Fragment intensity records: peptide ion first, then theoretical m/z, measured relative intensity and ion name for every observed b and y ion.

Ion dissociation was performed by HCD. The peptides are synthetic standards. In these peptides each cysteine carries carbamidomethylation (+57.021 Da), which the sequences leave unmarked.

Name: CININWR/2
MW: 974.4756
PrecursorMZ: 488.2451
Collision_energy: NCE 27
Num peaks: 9
175.1190 3 y1
274.1220 14 b2
361.1983 4 y2
388.1649 9 b3
475.2412 18 y3
501.2490 2 b4
588.3253 15 y4
702.3682 100 y5
815.4523 7 y6

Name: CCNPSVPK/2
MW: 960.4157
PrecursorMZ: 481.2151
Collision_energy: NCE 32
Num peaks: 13
147.1128 12 y1
244.1656 100 y2
264.1630 2 y5(2+)
321.0686 23 b2
343.2340 5 y3
430.2660 3 y4
435.1115 22 b3
527.3188 24 y5
532.1642 2 b4
619.1963 5 b5
641.3617 15 y6
718.2647 4 b6
801.3923 6 y7

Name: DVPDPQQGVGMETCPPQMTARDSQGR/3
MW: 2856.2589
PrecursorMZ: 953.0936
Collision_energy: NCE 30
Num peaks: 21
175.1190 2 y1
215.1026 7 b2
445.7256 2 y8(2+)
447.2310 17 y4
562.2579 1 y5
623.8015 2 y11(2+)
672.3279 28 y12(2+)
752.3432 9 y13(2+)
780.3522 2 b7
802.8670 22 y14(2+)
867.3883 19 y15(2+)
932.9086 12 y16(2+)
936.4421 2 b9
961.4193 100 y17(2+)
1010.9535 19 y18(2+)
1039.4642 86 y19(2+)
1103.4935 37 y20(2+)
1167.5228 9 y21(2+)
1216.0492 50 y22(2+)
1273.5626 6 y23(2+)
1322.0891 9 y24(2+)

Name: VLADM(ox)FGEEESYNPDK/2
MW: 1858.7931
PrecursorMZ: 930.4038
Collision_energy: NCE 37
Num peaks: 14
147.1128 19 y1
213.1598 47 b2
262.1397 25 y2
284.1969 4 b3
359.1925 100 y3
399.2238 7 b4
473.2354 34 y4
636.2988 10 y5
723.3308 18 y6
852.3734 9 y7
981.4160 8 y8
1110.4586 5 y9
1167.4800 20 y10
1314.5485 8 y11